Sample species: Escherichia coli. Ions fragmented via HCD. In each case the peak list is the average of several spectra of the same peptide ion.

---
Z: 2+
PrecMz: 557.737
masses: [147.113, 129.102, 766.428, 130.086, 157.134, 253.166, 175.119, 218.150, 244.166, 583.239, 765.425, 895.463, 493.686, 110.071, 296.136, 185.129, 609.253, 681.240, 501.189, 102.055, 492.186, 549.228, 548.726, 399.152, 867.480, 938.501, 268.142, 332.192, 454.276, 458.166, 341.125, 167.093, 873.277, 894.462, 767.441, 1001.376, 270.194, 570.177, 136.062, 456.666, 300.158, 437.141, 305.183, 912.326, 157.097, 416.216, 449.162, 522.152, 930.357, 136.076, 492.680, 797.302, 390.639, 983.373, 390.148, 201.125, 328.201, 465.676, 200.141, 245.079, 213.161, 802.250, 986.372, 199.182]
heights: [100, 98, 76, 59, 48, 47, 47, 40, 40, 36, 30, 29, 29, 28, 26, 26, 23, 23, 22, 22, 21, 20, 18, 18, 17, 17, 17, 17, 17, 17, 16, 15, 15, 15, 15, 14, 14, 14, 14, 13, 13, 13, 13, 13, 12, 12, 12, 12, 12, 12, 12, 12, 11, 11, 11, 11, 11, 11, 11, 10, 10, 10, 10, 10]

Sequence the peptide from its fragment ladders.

Neutral precursor mass: 1113.459 Da, from m/z 557.737 at charge 2+.

y series (read from the C-terminus; start 19.018, water plus a proton):
y1 147.113: +128.095 = K
y2 218.150: +71.037 = A
y3 305.183: +87.033 = S
y? 930.357: +625.174 = an unassigned stretch
y? 1001.376: +71.019 = A
What remains between the final y ion and the whole peptide (MH+)? 113.09 = L/I

From a start of one proton (1.007), the b ions read from the N-terminal end:
b2 185.129: +184.122 = a gap (could be A + L/I, in either order)
b3 300.158: +115.029 = D
b? 681.240: +381.082 = an unassigned stretch

Between the cleavages of b 681.240 and y 305.183, by the precursor mass: 129.05 = E

Together the steps give LAD<381.082>ESAK, with each open stretch written as its mass. Each L may be isoleucine.

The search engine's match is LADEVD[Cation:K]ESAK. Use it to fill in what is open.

381.082 Da is EVD[Cation:K], whose residues add up to 381.094.
The peptide's calculated mass is 1113.459 Da.

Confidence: secure, 99%
What each peak is: 147.113 = y(1), 129.102 = y(1)-H2O, 130.086 = y(1)-NH3, 157.134 = a(2), 218.150 = y(2), 185.129 = b(2), 681.240 = b(6), 501.189 = y(9)²⁺, 102.055 = E immonium, 492.186 = y(9)-H2O²⁺, 549.228 = prec-NH3²⁺, 548.726 = prec-H2O²⁺, 399.152 = y(7)-H2O²⁺, 1001.376 = y(9), 570.177 = y(5)-NH3, 456.666 = y(8)-H2O²⁺, 300.158 = b(3), 305.183 = y(3), 912.326 = y(8)-H2O, 416.216 = y(4)-H2O, 930.357 = y(8), 492.680 = y(9)-NH3²⁺, 797.302 = y(7)-H2O, 983.373 = y(9)-H2O, 201.125 = y(2)-NH3, 465.676 = y(8)²⁺, 200.141 = y(2)-H2O